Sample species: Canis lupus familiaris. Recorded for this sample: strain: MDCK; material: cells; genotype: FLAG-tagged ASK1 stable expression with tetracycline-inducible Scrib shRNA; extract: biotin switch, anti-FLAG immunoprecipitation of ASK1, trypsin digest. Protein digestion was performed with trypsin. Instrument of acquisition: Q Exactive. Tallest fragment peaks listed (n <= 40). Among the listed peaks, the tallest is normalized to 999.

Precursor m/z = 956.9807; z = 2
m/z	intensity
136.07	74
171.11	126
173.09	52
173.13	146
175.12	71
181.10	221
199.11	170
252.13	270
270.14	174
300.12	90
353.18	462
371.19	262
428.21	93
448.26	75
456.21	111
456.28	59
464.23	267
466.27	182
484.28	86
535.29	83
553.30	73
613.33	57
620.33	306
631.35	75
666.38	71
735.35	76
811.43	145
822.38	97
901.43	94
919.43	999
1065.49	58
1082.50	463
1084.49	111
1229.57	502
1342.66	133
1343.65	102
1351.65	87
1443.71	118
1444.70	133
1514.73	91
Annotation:
464.23: y4
620.33: y6 +GV
735.35: y7 +D
822.38: y8 +S
919.43: y9 +P
1082.50: y10 +Y
1229.57: y11 +F
1342.66: y12 +I
1443.71: y13 +T
1514.73: y14 +A
901.43: y9-H2O
553.30: b6-H2O
666.38: b7-H2O
173.13: a2
171.11: PT-CO internal
173.09: TA internal
181.10: PT-H2O internal
199.11: PT internal
252.13: PTA-H2O internal
270.14: PTA internal
300.12: PSD internal
371.19: PTAT internal
456.21: PSDGV internal
484.28: PTATI internal
631.35: PTATIF internal
136.07: imm(Y)
1444.70: y13 isotope
Sequence: SIPTATIFYPSDGVSTEK
Certainty: very strong
Calculated mass: 1911.9466 Da
Precursor mass error: +0.1 ppm
Matched intensity: 77%
Bond coverage: 10 of 17
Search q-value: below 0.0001
From protein: transketolase (TKT, A0A8P0P403)
Position in protein: 515-532
Protein's organism: Canis lupus
Precursor neutral mass: 1911.947 Da